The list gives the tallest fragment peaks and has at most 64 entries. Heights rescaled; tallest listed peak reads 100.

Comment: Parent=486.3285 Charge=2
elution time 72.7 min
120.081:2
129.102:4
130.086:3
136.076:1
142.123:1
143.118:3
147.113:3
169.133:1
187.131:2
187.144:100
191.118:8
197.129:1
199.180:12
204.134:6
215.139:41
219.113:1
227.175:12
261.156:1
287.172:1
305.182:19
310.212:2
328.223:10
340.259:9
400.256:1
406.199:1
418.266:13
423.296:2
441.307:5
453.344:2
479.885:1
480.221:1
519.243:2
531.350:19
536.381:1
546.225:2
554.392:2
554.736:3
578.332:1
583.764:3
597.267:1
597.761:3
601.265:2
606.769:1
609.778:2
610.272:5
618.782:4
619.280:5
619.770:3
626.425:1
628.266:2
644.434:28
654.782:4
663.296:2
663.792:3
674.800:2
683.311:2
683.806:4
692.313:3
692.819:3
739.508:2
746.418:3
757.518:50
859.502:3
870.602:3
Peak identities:
129.10 y1-H2O
130.09 y1-NH3
147.11 y1
187.14 a2
197.13 b2-H2O
199.18 internal LL-CO
204.13 y2
215.14 b2
227.18 internal LL
287.17 y3-H2O
305.18 y3
310.21 b3-H2O
328.22 b3
340.26 internal LLL
400.26 y4-H2O
418.27 y4
423.30 b4-H2O
441.31 b4
453.34 internal LLLL
531.35 y5
536.38 b5-H2O
554.39 b5
626.43 y6-H2O
644.43 y6
739.51 y7-H2O
757.52 y7
870.60 y8
Ranking:
  TLLLLLTGK | 99%
Mods: none; Elemental formula: C46H86N10O12; Share of listed intensity explained: 79%; Bonds covered: 8 of 8; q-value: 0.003; Source protein: ATP-binding cassette sub-family F member 1 (ABCF1, Q8NE71); Position in protein: 666-674

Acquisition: The sample is from Homo sapiens. Recorded for this sample: material: kidney cells; treatment: proteasome inhibitor MG132; dose: 1 mM; time: 16 hours; medium: SILAC DMEM with 10% dialyzed fetal bovine serum; extract: K-ε-GG ubiquitin remnant peptide enrichment; method: SILAC (heavy Arg10/Lys6 vs light), Orbitrap Elite; silac mix: ASB11 overexpression (heavy) vs empty vector (light). Proteins were subjected to digestion with trypsin. The technique used to fragment the peptides was HCD.